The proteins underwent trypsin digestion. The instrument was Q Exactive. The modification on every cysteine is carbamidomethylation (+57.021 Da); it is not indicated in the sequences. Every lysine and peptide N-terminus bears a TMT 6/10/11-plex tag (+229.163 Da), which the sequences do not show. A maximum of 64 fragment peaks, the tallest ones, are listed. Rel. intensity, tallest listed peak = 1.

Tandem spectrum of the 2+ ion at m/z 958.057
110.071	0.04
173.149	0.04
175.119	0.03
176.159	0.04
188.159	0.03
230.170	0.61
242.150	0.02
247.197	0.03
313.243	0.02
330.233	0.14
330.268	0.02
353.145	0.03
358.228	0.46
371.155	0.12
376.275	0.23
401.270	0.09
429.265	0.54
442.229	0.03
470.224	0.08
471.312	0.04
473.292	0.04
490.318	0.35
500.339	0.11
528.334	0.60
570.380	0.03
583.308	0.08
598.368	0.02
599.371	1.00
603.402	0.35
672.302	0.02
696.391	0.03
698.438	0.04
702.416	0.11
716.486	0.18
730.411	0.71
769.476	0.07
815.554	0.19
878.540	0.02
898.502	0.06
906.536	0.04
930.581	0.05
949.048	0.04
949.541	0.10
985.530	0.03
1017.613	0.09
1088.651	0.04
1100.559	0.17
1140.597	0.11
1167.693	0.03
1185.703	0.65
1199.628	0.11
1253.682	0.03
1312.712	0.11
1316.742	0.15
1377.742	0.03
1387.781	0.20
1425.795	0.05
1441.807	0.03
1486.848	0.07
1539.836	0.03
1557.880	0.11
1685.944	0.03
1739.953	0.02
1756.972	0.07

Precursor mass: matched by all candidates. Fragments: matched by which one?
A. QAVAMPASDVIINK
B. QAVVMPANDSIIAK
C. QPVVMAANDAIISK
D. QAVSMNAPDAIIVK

A = QAVAMPASDVIINK.

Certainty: 0.99
Peak labels:
mz,ion
599.371,b4
730.411,b5
1185.703,y9
230.170,cleaved tag
528.334,b3
429.265,b2
358.228,b1
490.318,y2
603.402,y3
376.275,y1
1387.781,y11
815.554,y5
716.486,y4
1100.559,b9
1316.742,y10
330.233,a1
371.155,int. PASD
1199.628,b10
1557.880,y13
500.339,a3
1312.712,b11
702.416,a5
949.541,p-NH3++
401.270,a2
1017.613,y7
470.224,int. PASDV
583.308,int. PASDVI
1486.848,y12
898.502,b7
1425.795,b12
930.581,y6
1088.651,y8
949.048,p-H2O++
473.292,y2-NH3
1167.693,y9-H2O
1539.836,b13
985.530,b8
242.150,int. AVA